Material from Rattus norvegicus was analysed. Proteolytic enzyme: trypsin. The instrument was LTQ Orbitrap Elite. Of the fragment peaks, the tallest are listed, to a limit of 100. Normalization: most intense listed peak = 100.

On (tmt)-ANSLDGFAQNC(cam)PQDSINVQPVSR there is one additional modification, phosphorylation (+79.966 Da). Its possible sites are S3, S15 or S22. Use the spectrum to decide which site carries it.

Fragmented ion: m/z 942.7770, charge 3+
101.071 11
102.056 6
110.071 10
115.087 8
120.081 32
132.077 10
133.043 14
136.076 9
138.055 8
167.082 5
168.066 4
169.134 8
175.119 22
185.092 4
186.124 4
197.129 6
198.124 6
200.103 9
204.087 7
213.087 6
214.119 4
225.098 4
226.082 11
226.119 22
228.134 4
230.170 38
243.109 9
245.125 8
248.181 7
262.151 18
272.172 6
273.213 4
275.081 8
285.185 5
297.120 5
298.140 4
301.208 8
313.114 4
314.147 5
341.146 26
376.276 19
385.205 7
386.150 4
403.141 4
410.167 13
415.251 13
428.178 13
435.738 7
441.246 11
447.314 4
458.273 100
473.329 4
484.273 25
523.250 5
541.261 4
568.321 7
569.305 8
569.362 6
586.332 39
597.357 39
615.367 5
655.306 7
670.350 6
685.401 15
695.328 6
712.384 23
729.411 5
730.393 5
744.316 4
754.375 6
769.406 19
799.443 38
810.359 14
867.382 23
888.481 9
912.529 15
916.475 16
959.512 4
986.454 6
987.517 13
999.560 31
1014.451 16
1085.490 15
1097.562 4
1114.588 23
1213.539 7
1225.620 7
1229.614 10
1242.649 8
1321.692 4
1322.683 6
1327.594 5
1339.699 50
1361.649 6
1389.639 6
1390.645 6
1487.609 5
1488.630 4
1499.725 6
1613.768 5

Placement on S3 fits y9 at 999.560, y10 at 1114.588 and y12 at 1339.699; placement on S15 does not. Compatible with y4 at 458.273, y5 at 586.332 and y12 at 1339.699: S3. Not compatible: S22. The modification is located at S3, i.e. (tmt)-ANS(ph)LDGFAQNC(cam)PQDSINVQPVSR.

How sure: 0.99
Interpreted peaks:
m/z 175.12: y1
m/z 262.15: y2
m/z 458.27: y4
m/z 586.33: y5
m/z 685.40: y6
m/z 799.44: y7
m/z 912.53: y8
m/z 999.56: y9
m/z 1114.59: y10
m/z 1242.65: y11
m/z 1339.70: y12
m/z 670.35: y12++
m/z 1499.73: y13
m/z 1613.77: y14
m/z 301.21: b1
m/z 415.25: b2
m/z 695.33: b4
m/z 810.36: b5
m/z 867.38: b6
m/z 1014.45: b7
m/z 1085.49: b8
m/z 1213.54: b9
m/z 1327.59: b10
m/z 1487.61: b11
m/z 245.13: y2-NH3
m/z 441.25: y4-NH3
m/z 568.32: y5-H2O
m/z 569.31: y5-NH3
m/z 1097.56: y10-NH3
m/z 1225.62: y11-NH3
m/z 1321.69: y12-H2O
m/z 1322.68: y12-NH3
m/z 484.27: b3-H3PO4
m/z 597.36: b4-H3PO4
m/z 712.38: b5-H3PO4
m/z 769.41: b6-H3PO4
m/z 916.48: b7-H3PO4
m/z 987.52: b8-H3PO4
m/z 1229.61: b10-H3PO4
m/z 1389.64: b11-H3PO4
m/z 273.21: a1
m/z 986.45: a7
m/z 169.13: internal PV-CO
m/z 186.12: internal NV-CO
m/z 197.13: internal PV
m/z 198.12: internal PQ-CO
m/z 200.10: internal AQ
m/z 214.12: internal NV
m/z 226.12: internal PQ
m/z 228.13: internal IN
m/z 243.11: internal QN
m/z 275.08: internal NC(cam)
m/z 314.15: internal AQN
m/z 341.15: internal PQD
m/z 386.15: internal C(cam)PQ
m/z 403.14: internal QNC(cam)
m/z 428.18: internal PQDS
m/z 541.26: internal PQDSI
m/z 655.31: internal PQDSIN
m/z 101.07: Imm-Q
m/z 120.08: Imm-F
m/z 133.04: Imm-C(cam)
m/z 230.17: intact tag
m/z 1390.65: b11-H3PO4 13C